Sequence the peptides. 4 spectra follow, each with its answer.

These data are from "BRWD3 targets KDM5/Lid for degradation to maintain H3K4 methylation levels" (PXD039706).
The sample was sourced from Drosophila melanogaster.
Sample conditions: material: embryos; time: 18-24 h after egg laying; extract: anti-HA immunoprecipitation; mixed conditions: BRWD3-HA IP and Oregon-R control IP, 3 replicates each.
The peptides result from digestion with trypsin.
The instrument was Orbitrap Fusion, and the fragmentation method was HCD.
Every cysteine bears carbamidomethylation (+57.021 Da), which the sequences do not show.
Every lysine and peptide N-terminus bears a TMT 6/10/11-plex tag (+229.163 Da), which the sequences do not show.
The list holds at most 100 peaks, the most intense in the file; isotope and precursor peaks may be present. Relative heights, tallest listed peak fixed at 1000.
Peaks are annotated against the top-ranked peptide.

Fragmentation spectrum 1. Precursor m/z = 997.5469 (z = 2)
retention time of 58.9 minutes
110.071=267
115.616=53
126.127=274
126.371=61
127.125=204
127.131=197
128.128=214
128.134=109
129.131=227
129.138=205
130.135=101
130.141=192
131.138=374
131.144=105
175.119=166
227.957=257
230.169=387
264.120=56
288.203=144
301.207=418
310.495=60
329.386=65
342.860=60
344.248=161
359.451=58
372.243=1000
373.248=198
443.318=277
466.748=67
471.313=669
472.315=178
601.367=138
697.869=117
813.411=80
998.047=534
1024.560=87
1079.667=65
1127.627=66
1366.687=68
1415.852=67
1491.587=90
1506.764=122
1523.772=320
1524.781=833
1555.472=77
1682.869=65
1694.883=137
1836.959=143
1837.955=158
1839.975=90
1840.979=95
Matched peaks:
175.12	y1+ +R
288.20	y2+ +L
601.37	y5+ +ALE
1523.77	y15+
301.21	b1+ +A
372.24	b2+ +A
471.31	b3+ +V
1127.63	b11+
1506.76	y15-NH3+
344.25	a2+
443.32	a3+
110.07	immonium H
230.17	intact tag
126.13	tag reporter
127.13	tag reporter
127.13	tag reporter
128.13	tag reporter
128.13	tag reporter
129.13	tag reporter
129.14	tag reporter
130.14	tag reporter
130.14	tag reporter
131.14	tag reporter
131.14	tag reporter
373.25	b2+ iso1
472.32	b3+ iso1
Sequence: AAVPSGASTGVHEALELR
Posterior probability: 90%
Modified residues: only the fixed ones | Protein's organism: Drosophila melanogaster

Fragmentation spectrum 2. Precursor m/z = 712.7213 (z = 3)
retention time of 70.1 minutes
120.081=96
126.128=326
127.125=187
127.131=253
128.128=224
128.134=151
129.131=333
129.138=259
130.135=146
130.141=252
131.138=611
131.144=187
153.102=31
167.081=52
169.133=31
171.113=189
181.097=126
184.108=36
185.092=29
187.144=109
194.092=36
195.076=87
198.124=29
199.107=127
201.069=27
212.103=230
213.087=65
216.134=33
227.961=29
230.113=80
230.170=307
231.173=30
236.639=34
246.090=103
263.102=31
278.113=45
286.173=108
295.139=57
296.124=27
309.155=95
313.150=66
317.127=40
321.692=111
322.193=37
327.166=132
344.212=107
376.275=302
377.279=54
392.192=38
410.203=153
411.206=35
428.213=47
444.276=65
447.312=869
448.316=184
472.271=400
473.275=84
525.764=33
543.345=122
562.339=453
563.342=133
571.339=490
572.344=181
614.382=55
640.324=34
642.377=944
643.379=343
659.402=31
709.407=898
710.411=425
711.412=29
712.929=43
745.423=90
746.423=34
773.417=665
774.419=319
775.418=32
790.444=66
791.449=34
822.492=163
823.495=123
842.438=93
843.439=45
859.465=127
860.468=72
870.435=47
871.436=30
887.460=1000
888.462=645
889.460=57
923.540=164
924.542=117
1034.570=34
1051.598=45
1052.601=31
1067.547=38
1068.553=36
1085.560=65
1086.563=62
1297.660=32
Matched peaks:
376.28	y1+ +K
447.31	y2+ +A
562.34	y3+ +D
709.41	y4+ +F
822.49	y5+ +I
923.54	y6+ +T
1051.60	y7+ +Q
344.21	b1+ +N
472.27	b2+ +Q
571.34	b3+ +V
642.38	b4+ +A
773.42	b5+ +M
887.46	b6+ +N
1085.56	b8+ +PT
1034.57	y7-NH3+
870.44	b6-NH3+
1067.55	b8-H2O+
444.28	a2+
543.35	a3+
614.38	a4+
745.42	a5+
859.47	a6+
171.11	internal VA
181.10	internal PT-H2O
184.11	internal NP-CO
199.11	internal PT
212.10	internal NP
230.11	internal TQ
246.09	internal MN
263.10	internal FD
295.14	internal NPT-H2O
309.16	internal PTQ-H2O
313.15	internal NPT
317.13	internal AMN
327.17	internal PTQ
428.21	internal PTQT
120.08	immonium F
230.17	intact tag
126.13	tag reporter
127.13	tag reporter
127.13	tag reporter
128.13	tag reporter
128.13	tag reporter
129.13	tag reporter
129.14	tag reporter
130.14	tag reporter
130.14	tag reporter
131.14	tag reporter
131.14	tag reporter
231.17	intact tag iso1
377.28	y1+ iso1
448.32	y2+ iso1
473.28	b2+ iso1
563.34	y3+ iso1
572.34	b3+ iso1
643.38	b4+ iso1
710.41	y4+ iso1
711.41	y4+ iso2
746.42	a5+ iso1
774.42	b5+ iso1
775.42	b5+ iso2
823.50	y5+ iso1
860.47	a6+ iso1
871.44	b6-NH3+ iso1
888.46	b6+ iso1
889.46	b6+ iso2
924.54	y6+ iso1
1052.60	y7+ iso1
1068.55	b8-H2O+ iso1
1086.56	b8+ iso1
Sequence: NQVAMNPTQTIFDAK
Posterior probability: 99%
Modified residues: only the fixed ones | Protein's organism: Drosophila melanogaster

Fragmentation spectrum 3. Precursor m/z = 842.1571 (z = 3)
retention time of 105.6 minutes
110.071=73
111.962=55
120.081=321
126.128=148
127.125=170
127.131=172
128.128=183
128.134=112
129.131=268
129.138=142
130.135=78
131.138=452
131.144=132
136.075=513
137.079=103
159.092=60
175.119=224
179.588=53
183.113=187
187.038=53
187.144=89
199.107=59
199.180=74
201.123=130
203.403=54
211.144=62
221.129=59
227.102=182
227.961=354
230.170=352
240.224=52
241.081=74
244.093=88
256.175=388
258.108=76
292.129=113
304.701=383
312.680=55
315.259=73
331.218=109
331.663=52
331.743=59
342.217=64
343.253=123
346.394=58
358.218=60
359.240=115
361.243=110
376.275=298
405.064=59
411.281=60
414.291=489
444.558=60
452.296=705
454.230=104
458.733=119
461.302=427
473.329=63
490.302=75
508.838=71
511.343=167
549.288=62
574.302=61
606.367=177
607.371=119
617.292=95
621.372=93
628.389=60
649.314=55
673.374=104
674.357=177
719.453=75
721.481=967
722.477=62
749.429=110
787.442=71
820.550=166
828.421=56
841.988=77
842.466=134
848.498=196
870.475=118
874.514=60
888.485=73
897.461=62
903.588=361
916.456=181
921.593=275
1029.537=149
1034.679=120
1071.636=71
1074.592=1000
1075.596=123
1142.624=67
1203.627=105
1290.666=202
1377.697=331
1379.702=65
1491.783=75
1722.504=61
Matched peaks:
175.12	y1+ +R
359.24	y3+ +AL
621.37	y5+ +YV
749.43	y6+ +Q
848.50	y7+ +V
1074.59	y9+ +PE
1203.63	y10+ +E
1290.67	y11+ +S
1377.70	y12+ +S
343.25	b1+ +L
414.29	b2+ +A
511.34	b3+ +P
721.48	b5+ +PL
820.55	b6+ +V
921.59	b7+ +T
1034.68	b8+ +L
903.59	b7-H2O+
315.26	a1+
183.11	internal VT-H2O
199.11	internal EP-CO
201.12	internal VT
211.14	internal PL
227.10	internal EP
292.13	internal QY
454.23	internal PEVQ
617.29	internal PEVQY
136.08	immonium Y
230.17	intact tag
126.13	tag reporter
127.13	tag reporter
127.13	tag reporter
128.13	tag reporter
128.13	tag reporter
129.13	tag reporter
129.14	tag reporter
130.14	tag reporter
131.14	tag reporter
131.14	tag reporter
137.08	immonium Y iso1
1075.60	y9+ iso1
Sequence: LAPPLVTLLSSEPEVQYVALR
Posterior probability: 99%
Modified residues: only the fixed ones | Protein's organism: Drosophila melanogaster

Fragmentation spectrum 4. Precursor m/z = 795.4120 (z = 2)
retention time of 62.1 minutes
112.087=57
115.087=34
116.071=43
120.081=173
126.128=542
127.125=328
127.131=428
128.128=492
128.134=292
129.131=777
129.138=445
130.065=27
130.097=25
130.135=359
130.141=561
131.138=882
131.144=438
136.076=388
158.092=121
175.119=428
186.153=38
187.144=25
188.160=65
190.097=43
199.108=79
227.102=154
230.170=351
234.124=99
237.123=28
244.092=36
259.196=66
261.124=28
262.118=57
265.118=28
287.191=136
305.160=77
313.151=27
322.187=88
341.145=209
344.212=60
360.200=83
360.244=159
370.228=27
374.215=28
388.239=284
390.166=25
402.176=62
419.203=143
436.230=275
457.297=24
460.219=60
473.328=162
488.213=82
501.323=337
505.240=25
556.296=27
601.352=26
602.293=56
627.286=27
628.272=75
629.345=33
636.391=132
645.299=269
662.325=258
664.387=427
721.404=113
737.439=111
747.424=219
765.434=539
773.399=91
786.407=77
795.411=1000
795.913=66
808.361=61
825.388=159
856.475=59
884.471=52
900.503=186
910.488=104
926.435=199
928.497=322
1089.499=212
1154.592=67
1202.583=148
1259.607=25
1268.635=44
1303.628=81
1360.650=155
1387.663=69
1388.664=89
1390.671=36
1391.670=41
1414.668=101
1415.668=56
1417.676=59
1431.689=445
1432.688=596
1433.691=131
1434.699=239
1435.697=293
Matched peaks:
175.12	y1+ +R
322.19	y2+ +F
436.23	y3+ +N
662.33	y5+ +PE
825.39	y6+ +Y
926.44	y7+ +T
1089.50	y8+ +Y
1202.58	y9+ +L
1303.63	y10+ +T
287.19	b1+ +G
388.24	b2+ +T
501.32	b3+ +L
664.39	b4+ +Y
765.43	b5+ +T
928.50	b6+ +Y
1154.59	b8+ +PE
1268.64	b9+ +N
158.09	y1-NH3+
305.16	y2-NH3+
419.20	y3-NH3+
645.30	y5-NH3+
808.36	y6-NH3+
370.23	b2-H2O+
747.42	b5-H2O+
910.49	b6-H2O+
259.20	a1+
360.24	a2+
473.33	a3+
636.39	a4+
737.44	a5+
900.50	a6+
786.41	prec-H2O++
795.41	prec++
199.11	internal PE-CO
227.10	internal PE
234.12	internal NF-CO
237.12	internal YT-CO
244.09	internal EN
261.12	internal YP
262.12	internal NF
265.12	internal YT
341.15	internal PEN
390.17	internal YPE
488.21	internal PENF
112.09	immonium R-NH3
120.08	immonium F
136.08	immonium Y
230.17	intact tag
126.13	tag reporter
127.13	tag reporter
127.13	tag reporter
128.13	tag reporter
128.13	tag reporter
129.13	tag reporter
129.14	tag reporter
130.14	tag reporter
130.14	tag reporter
131.14	tag reporter
131.14	tag reporter
795.91	prec++ iso1
Sequence: GTLYTYPENFR
Posterior probability: 99%
Modified residues: only the fixed ones | Protein's organism: Drosophila melanogaster